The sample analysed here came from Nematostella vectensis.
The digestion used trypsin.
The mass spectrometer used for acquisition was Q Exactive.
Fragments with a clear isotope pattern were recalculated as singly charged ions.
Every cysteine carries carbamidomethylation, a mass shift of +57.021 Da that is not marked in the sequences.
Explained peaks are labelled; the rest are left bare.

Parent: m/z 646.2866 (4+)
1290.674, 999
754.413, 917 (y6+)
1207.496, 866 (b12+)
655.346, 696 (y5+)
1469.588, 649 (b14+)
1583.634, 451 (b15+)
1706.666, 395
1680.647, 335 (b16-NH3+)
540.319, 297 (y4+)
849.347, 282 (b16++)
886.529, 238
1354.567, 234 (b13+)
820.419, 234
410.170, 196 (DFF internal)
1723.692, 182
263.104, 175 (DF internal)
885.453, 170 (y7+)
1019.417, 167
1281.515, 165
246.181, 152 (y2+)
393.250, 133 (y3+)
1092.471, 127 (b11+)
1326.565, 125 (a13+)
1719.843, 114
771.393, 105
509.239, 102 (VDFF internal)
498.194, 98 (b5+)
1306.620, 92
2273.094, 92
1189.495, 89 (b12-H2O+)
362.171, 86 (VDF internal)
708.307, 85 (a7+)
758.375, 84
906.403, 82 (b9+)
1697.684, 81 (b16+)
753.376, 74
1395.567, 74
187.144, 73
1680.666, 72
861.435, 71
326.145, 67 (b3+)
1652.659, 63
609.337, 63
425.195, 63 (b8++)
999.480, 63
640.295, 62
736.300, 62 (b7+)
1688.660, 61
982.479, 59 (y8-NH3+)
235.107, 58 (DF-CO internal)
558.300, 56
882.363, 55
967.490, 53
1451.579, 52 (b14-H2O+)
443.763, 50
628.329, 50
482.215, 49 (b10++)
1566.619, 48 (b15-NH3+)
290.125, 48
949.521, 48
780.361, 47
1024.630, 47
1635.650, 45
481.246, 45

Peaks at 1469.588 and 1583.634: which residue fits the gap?
The match is asparagine (N): gap 114.046, residue mass 114.043.

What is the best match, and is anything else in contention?
STHGDTHLGGEDFDNNMVDFFVK
Est. probability: 99%

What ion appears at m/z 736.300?
m/z 736.300: b7+, the first 7 residues (STHGDTH), charge 1+.

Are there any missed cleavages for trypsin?
It has none.

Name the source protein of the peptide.
Heat shock protein 70 (NEMVEDRAFT_v1g195315, A7T144), residues 221 to 243.